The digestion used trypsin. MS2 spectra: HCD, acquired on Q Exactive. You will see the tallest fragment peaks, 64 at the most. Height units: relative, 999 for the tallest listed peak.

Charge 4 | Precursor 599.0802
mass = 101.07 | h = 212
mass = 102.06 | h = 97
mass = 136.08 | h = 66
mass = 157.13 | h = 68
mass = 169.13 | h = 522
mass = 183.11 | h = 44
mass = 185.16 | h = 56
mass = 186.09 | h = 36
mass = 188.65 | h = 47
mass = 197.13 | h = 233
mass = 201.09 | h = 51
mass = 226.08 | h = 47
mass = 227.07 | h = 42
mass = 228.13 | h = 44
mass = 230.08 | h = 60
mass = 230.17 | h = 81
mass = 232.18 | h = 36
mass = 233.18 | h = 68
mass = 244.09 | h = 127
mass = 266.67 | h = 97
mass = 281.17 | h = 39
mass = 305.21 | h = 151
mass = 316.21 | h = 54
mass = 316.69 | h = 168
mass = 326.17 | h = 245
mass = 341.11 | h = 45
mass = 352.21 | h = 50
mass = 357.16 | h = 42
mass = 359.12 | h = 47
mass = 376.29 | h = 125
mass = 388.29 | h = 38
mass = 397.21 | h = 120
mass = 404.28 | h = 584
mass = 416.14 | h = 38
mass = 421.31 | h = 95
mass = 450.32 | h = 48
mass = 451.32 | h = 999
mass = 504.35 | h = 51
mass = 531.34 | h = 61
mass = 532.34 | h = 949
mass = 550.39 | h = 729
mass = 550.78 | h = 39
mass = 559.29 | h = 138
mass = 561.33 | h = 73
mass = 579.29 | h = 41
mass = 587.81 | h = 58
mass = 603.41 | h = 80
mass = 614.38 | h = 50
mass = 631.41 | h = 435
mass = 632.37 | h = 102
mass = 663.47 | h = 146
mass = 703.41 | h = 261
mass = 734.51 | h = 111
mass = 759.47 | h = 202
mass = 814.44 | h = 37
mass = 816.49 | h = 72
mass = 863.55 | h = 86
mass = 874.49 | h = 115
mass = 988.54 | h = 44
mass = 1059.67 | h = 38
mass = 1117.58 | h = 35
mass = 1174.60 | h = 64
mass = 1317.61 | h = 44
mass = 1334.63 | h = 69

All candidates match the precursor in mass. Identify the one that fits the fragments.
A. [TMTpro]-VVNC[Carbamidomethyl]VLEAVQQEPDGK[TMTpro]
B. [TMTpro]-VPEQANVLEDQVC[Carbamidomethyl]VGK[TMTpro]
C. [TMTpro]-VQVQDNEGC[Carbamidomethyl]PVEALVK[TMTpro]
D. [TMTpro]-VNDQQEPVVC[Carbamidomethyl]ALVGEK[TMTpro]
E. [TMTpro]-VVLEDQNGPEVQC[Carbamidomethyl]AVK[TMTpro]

C

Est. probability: 99%
Annotation: 101.07 is imm. Q | 102.06 is imm. E | 169.13 is PV-CO internal | 197.13 is PV internal | 201.09 is EA internal | 228.13 is QV internal | 230.08 is DN internal | 244.09 is QD internal | 305.21 is tag ion | 326.17 is PVE internal | 341.11 is DNE-H2O internal | 357.16 is C[Carbamidomethyl]PV internal | 359.12 is DNE internal | 376.29 is a1 | 397.21 is PVEA internal | 404.28 is b1 | 416.14 is DNEG internal | 451.32 is y1 | 504.35 is a2 | 532.34 is b2 | 550.39 is y2 | 603.41 is a3 | 614.38 is b3-NH3 | 631.41 is b3 | 663.47 is y3 | 734.51 is y4 | 759.47 is b4 | 863.55 is y5 | 874.49 is b5 | 988.54 is b6 | 1059.67 is y7 | 1117.58 is b7 | 1174.60 is b8 | 1317.61 is b9-NH3 | 1334.63 is b9